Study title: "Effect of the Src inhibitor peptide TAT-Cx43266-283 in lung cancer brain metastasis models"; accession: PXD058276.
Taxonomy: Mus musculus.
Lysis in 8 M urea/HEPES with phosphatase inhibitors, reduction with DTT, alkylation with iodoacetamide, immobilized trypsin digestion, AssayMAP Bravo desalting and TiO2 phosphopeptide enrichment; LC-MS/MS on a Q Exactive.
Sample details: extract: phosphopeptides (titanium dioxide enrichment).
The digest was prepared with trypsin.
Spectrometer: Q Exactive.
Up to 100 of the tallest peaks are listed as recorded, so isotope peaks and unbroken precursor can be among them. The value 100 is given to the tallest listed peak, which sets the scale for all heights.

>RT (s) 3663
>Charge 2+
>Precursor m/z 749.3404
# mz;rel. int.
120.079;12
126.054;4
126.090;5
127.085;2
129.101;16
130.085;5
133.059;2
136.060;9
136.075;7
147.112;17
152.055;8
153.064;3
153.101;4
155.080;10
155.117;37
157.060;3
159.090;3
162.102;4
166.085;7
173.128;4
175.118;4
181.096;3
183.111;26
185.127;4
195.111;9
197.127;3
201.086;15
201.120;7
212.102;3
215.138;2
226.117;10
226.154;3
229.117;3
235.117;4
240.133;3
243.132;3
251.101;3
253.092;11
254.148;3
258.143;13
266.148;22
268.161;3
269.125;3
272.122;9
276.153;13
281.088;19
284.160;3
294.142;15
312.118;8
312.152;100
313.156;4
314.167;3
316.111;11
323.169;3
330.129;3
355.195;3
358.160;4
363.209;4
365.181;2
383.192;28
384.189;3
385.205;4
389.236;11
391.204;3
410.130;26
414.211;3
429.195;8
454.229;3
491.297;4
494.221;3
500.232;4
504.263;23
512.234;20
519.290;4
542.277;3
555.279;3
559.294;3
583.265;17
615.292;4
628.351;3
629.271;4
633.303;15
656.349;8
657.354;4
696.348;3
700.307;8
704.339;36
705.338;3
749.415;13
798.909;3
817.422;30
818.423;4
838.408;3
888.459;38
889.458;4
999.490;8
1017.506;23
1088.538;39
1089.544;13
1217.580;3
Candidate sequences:
1. S(+79.97)LEAEALAEDIEK (confidence 0.99)
Elemental formula: C60H101N14O28P; Calculated mass: 1496.6647 Da; Precursor mass error: +1.0 ppm; Backbone bonds with an ion: 11 of 12; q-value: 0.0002
Fragment assignments: y1-H2O+ 129.10 | y1-NH3+ 130.09 | y1+ 147.11 | b2-H3PO4+ 183.11 | int. AL 185.13 | int. EA 201.09 | int. DI-CO 201.12 | int. LE-CO 215.14 | int. DI 229.12 | int. LE 243.13 | a2+ 253.09 | y2-H2O+ 258.14 | int. AEA 272.12 | y2+ 276.15 | b2+ 281.09 | int. EAE-H2O 312.12 | b3-H3PO4+ 312.15 | b3-H3PO4+ iso1 313.16 | int. LEA 314.17 | int. AED 316.11 | int. EAE 330.13 | int. EDI 358.16 | b4-H3PO4+ 383.19 | int. AEAL 385.21 | y3+ 389.24 | b3+ 410.13 | int. LAED 429.20 | y4+ 504.26 | b5-H3PO4+ 512.23 | b6-H3PO4+ 583.27 | y5-H2O+ 615.29 | y5+ 633.30 | b7-H3PO4+ 696.35 | y6+ 704.34 | y6+ iso1 705.34 | y7+ 817.42 | y7+ iso1 818.42 | y8+ 888.46 | y8+ iso1 889.46 | y9-H2O+ 999.49 | y9+ 1017.51 | y10+ 1088.54 | y10+ iso1 1089.54 | y11+ 1217.58